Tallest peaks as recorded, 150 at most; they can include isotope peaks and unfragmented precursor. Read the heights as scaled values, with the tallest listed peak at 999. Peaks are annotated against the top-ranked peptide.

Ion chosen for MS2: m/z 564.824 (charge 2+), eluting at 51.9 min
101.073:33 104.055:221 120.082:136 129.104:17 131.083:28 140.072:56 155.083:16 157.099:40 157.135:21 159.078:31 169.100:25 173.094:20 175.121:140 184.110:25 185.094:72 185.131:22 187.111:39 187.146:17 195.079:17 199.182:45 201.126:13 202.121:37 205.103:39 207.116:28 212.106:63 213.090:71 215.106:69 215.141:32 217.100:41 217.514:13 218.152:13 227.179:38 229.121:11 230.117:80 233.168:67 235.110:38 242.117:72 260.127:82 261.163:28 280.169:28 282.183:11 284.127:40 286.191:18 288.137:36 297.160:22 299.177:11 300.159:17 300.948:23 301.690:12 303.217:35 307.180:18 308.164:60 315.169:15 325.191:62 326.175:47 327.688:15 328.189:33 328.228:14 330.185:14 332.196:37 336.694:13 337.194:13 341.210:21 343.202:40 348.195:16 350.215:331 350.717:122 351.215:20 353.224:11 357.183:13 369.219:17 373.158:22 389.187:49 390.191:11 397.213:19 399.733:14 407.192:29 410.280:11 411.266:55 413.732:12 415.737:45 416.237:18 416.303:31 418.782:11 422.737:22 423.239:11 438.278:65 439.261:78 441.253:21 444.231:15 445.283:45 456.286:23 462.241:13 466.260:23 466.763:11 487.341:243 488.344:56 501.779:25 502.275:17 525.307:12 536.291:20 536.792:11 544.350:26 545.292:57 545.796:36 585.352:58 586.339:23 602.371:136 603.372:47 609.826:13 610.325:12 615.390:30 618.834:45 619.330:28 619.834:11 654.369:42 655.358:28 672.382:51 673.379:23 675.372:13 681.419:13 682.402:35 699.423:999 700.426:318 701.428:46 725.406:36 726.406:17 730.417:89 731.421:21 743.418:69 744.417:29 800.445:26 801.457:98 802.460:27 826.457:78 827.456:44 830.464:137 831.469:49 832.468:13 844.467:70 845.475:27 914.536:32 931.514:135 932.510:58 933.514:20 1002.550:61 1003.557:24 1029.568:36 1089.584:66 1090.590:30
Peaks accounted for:
  218.152 y2
  332.196 y3
  445.283 y4
  544.350 y5
  615.390 y6
  730.417 y7
  801.457 y8
  914.536 y9
  1029.568 y10
  215.106 b2
  328.189 b3
  129.104 y1-18
  201.126 y2-17
  315.169 y3-17
  187.111 a2
  731.421 y7 isotope
  802.460 y8 isotope
Top hit: VDLADAVLNAK
Match probability: 90%
Calculated mass: 1127.6186 Da
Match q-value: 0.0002
Protein: Uncharacterized protein (RAK27_03275, A0AAW9JSW1)
Protein positions: 185-195

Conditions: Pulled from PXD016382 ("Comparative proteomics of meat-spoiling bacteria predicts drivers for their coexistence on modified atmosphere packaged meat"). The sample: material: bacterial cells; medium: meat simulation medium; time: exponential growth phase. The enzyme used for digestion was trypsin. The instrument was Q Exactive HF-X, and the fragmentation method was HCD.